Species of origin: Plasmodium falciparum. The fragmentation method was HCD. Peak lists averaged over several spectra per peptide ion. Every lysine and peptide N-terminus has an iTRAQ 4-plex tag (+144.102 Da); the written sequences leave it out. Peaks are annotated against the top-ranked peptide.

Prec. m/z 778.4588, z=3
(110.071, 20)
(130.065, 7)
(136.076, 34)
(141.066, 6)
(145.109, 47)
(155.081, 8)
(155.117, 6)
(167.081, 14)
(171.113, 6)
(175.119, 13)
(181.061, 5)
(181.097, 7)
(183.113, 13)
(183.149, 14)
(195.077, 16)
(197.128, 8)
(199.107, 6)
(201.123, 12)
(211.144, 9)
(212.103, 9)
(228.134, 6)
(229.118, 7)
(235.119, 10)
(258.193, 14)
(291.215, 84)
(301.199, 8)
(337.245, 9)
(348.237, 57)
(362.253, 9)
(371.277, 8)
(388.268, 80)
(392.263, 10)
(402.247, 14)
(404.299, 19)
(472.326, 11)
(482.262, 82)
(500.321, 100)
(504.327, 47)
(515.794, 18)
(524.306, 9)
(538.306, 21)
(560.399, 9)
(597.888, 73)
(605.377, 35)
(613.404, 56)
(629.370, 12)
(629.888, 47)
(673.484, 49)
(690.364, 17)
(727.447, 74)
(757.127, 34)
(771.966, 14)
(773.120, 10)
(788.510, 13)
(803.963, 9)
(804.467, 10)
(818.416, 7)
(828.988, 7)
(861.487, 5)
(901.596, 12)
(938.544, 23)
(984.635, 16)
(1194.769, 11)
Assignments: y1 at 175.119, y3 at 560.399, y4 at 673.484, y4++ at 337.245, y5 at 788.510, y6 at 901.596, y9++ at 629.888, y12++ at 803.963, b1 at 258.193, b2 at 371.277, b3 at 500.321, b4 at 613.404, b5 at 727.447, b7 at 938.544, b8++ at 538.306, y7-CH4SO at 984.635, y9-CH4SO at 1194.769, y9-CH4SO++ at 597.888, y12-CH4SO++ at 771.966, a3 at 472.326, parent-CH4SO+++ at 757.127, immonium H at 110.071, intact tag at 145.109, y12++ isotope at 804.467
ID: ILEINPNHPIM[+15.9949]IDLLKR
Estimated probability: 0.99
Mods: oxidation on M11
Elemental formula: C100[13C]6H181N27[15N]2O27S
Stretches of unproven order: P6-N7, P9-M11, L15-K16